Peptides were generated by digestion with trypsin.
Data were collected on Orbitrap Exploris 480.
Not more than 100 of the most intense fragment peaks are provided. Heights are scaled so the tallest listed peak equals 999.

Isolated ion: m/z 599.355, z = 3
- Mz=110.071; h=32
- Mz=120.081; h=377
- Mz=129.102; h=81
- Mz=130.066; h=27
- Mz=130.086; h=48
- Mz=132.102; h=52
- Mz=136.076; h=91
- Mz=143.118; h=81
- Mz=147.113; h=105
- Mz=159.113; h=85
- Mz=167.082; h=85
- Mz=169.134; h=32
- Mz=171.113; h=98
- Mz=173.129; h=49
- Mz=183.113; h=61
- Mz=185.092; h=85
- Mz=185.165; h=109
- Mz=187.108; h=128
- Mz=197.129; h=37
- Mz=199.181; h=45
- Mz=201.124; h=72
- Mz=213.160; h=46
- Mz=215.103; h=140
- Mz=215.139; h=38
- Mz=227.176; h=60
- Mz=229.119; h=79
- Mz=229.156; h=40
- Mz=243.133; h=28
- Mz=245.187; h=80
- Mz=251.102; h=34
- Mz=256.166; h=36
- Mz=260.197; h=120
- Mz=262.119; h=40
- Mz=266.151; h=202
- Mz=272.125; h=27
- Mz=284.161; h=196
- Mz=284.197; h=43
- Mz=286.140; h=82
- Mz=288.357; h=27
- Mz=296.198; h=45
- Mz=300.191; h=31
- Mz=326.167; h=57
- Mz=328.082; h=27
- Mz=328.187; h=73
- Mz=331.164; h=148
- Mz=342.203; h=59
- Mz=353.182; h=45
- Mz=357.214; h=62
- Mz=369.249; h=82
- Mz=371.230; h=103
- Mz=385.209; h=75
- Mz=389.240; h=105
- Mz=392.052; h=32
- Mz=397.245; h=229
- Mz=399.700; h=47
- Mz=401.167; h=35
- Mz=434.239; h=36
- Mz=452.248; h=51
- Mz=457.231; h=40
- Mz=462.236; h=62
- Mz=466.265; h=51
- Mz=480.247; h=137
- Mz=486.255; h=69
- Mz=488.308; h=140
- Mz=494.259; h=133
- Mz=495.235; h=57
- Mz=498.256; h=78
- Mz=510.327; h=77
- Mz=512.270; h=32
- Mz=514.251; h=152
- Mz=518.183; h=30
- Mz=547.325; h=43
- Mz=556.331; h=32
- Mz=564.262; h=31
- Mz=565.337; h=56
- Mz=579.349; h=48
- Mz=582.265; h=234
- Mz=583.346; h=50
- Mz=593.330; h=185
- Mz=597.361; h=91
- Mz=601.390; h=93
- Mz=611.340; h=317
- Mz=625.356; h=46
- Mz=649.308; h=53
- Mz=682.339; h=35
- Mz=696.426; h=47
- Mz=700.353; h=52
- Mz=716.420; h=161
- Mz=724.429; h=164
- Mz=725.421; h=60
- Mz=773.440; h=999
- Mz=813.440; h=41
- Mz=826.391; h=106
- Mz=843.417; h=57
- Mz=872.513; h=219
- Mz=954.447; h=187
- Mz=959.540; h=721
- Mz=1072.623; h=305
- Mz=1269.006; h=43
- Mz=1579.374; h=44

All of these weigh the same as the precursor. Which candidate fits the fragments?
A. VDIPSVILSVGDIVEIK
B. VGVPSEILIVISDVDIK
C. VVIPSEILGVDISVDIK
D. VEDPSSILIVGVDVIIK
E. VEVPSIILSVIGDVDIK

Best fit: A

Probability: 0.99
Fragment annotation: {"y1": 147.113, "y2": 260.197, "y3": 389.240, "y4": 488.308, "y5": 601.390, "y6": 716.420, "y7": 773.440, "y8": 872.513, "y9": 959.540, "y10": 1072.623, "b2": 215.103, "b3": 328.187, "b5": 512.270, "b6": 611.340, "b7": 724.429, "y1-H2O": 129.102, "y1-NH3": 130.086, "y3-H2O": 371.230, "b5-H2O": 494.259, "b6-H2O": 593.330, "a2": 187.108, "a3": 300.191, "a6": 583.346, "a7": 696.426, "internal PS-H2O": 167.082, "internal LS-CO": 173.129, "internal LS-H2O": 183.113, "internal PS": 185.092, "internal VI-CO": 185.165, "internal IL-CO": 199.181, "internal LS": 201.124, "internal VI": 213.160, "internal EI-CO": 215.139, "internal IL": 227.176, "internal DI": 229.119, "internal EI": 243.133, "internal PSV-H2O": 266.151, "internal VGD": 272.125, "internal PSV": 284.161, "internal GDI": 286.140, "internal IVE": 342.203, "internal LSVG": 357.214, "internal VGDI": 385.209, "internal IPSV": 397.245, "internal DIVE": 457.231, "internal PSVIL": 510.327, "internal PSVILS": 597.361}